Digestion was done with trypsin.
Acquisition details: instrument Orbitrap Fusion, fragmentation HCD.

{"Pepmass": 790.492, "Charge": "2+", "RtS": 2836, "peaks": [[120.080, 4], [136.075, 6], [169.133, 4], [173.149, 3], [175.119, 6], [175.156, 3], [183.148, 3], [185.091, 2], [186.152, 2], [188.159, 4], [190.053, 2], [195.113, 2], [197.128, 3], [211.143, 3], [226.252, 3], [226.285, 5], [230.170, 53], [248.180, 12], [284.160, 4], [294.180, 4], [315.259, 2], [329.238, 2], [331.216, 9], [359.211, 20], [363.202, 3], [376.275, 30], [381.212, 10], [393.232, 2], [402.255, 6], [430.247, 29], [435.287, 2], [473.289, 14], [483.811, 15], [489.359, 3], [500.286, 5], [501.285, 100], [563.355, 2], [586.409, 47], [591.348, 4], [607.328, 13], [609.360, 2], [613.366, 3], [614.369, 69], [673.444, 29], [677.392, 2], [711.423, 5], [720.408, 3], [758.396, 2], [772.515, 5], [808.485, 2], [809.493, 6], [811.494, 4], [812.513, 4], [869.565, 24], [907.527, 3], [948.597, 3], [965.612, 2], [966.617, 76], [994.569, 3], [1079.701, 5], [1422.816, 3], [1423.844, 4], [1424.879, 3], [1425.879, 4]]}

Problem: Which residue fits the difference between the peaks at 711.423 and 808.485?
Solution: Observed difference: 97.062. Matching residue: proline (P). Residue mass: 97.053.

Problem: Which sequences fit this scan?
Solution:
#1 (tmt)-EAALPPVSPLK(tmt) (very strong)

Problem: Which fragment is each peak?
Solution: 501.285 = b3+; 966.617 = y7+; 614.369 = b4+; 230.170 = intact tag; 586.409 = y3+; 376.275 = y1+; 673.444 = y4+; 430.247 = b2+; 869.565 = y6+; 359.211 = b1+; 483.811 = y7++; 473.289 = a3+; 381.212 = PPVS internal; 331.216 = a1+; 402.255 = a2+; 1079.701 = y8+; 772.515 = y5+; 711.423 = b5+; 294.180 = PPV internal; 591.348 = PPVSPL internal; 169.133 = PV-CO internal; 284.160 = PVS internal; 994.569 = b8+; 197.128 = PV internal; 489.359 = y2+; 948.597 = y7-H2O+; 211.143 = LP internal; 183.148 = LP-CO internal; 435.287 = y6++; 808.485 = b6+; 185.091 = SP internal; 195.113 = PP internal

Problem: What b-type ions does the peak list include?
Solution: b1, b2, b3, b4, b5, b6 and b8.